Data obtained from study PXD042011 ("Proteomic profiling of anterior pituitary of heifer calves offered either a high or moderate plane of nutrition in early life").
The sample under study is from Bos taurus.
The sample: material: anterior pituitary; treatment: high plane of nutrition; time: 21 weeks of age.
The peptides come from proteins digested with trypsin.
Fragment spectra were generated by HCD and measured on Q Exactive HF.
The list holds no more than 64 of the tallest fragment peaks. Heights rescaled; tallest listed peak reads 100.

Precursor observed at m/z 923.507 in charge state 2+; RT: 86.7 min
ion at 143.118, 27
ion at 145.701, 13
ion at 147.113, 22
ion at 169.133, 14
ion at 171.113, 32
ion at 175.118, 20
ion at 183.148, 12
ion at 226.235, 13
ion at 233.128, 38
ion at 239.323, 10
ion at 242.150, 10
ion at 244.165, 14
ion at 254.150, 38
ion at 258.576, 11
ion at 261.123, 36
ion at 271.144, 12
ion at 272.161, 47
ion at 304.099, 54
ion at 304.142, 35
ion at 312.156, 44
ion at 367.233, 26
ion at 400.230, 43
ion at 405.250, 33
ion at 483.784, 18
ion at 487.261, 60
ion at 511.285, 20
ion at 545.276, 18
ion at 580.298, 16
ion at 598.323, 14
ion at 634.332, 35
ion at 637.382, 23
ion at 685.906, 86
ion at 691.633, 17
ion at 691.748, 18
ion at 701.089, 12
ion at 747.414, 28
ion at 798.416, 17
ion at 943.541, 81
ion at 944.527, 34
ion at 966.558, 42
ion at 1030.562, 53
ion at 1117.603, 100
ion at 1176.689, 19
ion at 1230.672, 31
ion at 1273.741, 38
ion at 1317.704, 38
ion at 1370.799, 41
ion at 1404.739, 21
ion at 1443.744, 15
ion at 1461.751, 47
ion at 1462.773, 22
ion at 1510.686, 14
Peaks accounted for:
  143.12 a2
  171.11 b2
  175.12 y1
  244.17 a3
  254.15 b3-H2O
  272.16 b3
  367.23 b4-H2O
  400.23 y4
  487.26 y5
  511.29 b6-H2O
  598.32 b7-H2O
  634.33 y6
  747.41 y7
  943.54 y9
  1030.56 y10
  1117.60 y11
  1230.67 y12
  1317.70 y13
  1404.74 y14
  1443.74 y15-H2O
  1461.75 y15
Interpretation: GLTLGSSLSSPVLFSPAGR
Assignment confidence: very high
Modified residues: none
Chemical formula: C82H136N22O26
Calculated monoisotopic mass: 1844.9996 Da
Source protein: Nuclear pore complex protein Nup133 (NUP133, F1MM55)
Protein positions: 36-54
Organism: Bos taurus
Observed mass: 1844.999 Da
Order taken from the database: G1-L2, P11-V12, P16-G18